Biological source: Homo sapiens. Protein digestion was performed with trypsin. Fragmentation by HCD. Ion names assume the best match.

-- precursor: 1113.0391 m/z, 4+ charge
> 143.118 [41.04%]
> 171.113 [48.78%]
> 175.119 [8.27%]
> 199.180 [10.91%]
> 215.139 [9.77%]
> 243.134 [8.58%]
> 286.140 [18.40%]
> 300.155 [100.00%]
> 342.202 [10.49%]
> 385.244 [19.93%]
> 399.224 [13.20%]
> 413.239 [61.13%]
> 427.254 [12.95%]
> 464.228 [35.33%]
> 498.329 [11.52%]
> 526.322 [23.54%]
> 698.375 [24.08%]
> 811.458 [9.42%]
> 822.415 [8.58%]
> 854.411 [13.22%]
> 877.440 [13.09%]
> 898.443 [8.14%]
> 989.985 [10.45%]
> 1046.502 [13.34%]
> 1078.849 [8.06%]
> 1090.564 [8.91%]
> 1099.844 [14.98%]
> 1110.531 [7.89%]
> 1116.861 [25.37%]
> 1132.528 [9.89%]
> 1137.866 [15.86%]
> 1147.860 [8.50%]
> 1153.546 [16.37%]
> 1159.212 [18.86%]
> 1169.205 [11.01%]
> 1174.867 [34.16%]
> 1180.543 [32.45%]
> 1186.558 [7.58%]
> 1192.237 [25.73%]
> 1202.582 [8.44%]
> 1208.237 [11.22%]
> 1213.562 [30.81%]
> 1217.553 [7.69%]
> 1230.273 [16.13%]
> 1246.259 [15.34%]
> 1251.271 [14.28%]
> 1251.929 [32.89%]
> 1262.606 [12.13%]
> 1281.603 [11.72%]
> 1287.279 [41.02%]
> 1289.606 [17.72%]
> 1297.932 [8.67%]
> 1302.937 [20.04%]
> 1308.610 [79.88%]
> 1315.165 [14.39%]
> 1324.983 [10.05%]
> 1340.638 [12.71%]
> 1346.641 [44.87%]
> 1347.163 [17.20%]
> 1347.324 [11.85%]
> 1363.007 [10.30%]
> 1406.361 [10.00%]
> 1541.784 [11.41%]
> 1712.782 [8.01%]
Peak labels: y(1) +R (175.119) | y(4) +ASM (464.228) | y(14)(2+) (854.411) | y(16)(2+) +RD (989.985) | y(22)(2+) (1347.163) | y(22)(3+) (898.443) | y(26)(3+) (1046.502) | y(27)(3+) +C(+57.02) (1099.844) | y(28)(3+) +N (1137.866) | y(29)(3+) +Q (1180.543) | y(30)(3+) +V (1213.562) | y(31)(3+) +I (1251.271) | y(32)(3+) +D (1289.606) | y(33)(3+) +G (1308.610) | b(2) +AV (171.113) | b(3) +E (300.155) | b(4) +L (413.239) | b(5) +L (526.322) | b(7) +GD (698.375) | b(8) +I (811.458) | y(14)-CH4SO(2+) (822.415) | a(2) (143.118) | a(4) (385.244) | a(5) (498.329) | EL-CO internal (215.139) | EL internal (243.134) | LGD internal (286.140) | VEL internal (342.202) | LLGD internal (399.224)
ID: AVELLGDIVQNC(+57.02)SLEDSQIEKERDVILREM(+15.99)QENDASMR, high, 90%
Mods: carbamidomethylation on C12 and oxidation on M30
Calculated monoisotopic mass: 4448.1258 Da
Bonds covered: 16 of 37
Protein: Cytochrome b-c1 complex subunit 1, mitochondrial (UQCRC1, P31930)
Location: 143-180
Observed mass: 4448.127 Da